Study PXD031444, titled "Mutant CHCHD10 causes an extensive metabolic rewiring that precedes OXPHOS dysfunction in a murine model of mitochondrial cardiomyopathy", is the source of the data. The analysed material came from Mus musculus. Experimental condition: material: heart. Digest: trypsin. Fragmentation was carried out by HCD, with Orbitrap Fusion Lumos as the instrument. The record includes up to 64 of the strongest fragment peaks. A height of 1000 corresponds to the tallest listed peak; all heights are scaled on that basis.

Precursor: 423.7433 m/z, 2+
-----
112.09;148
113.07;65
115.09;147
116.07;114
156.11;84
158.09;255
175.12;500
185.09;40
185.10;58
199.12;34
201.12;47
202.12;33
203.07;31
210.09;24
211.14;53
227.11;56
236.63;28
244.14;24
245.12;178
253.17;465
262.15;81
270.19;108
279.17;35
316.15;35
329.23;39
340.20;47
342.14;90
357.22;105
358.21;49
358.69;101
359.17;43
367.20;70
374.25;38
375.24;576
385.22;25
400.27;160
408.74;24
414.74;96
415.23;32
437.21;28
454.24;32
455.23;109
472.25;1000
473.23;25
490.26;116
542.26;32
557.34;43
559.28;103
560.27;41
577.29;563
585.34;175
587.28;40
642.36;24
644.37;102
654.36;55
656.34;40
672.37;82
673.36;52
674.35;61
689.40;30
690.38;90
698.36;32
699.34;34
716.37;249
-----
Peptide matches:
1) LRSDLSR - 0.99
PTMs: none; Calculated mass: 845.4719 Da; Precursor mass error: +0.2 ppm; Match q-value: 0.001; Precursor neutral mass: 845.472 Da
Labelled peaks:
- imm(R-NH3), 112.09
- y(1)-NH3, 158.09
- y(1), 175.12
- LS internal, 201.12
- SD internal, 203.07
- b(4)++, 236.63
- y(2)-H2O, 244.14
- y(2)-NH3, 245.12
- b(2)-NH3, 253.17
- y(2), 262.15
- b(2), 270.19
- SDL internal, 316.15
- a(3), 329.23
- b(3)-NH3, 340.20
- b(3), 357.22
- y(3)-NH3, 358.21
- y(6)-NH3++, 358.69
- RSD internal, 359.17
- y(6)++, 367.20
- y(3), 375.24
- prec-H2O++, 414.74
- prec-NH3++, 415.23
- b(4)-H2O, 454.24
- b(4)-NH3, 455.23
- b(4), 472.25
- y(4)-NH3, 473.23
- y(4), 490.26
- a(5), 557.34
- y(5)-H2O, 559.28
- y(5)-NH3, 560.27
- y(5), 577.29
- b(5), 585.34
- a(6), 644.37
- b(6)-H2O, 654.36
- b(6), 672.37
- y(6)-NH3, 716.37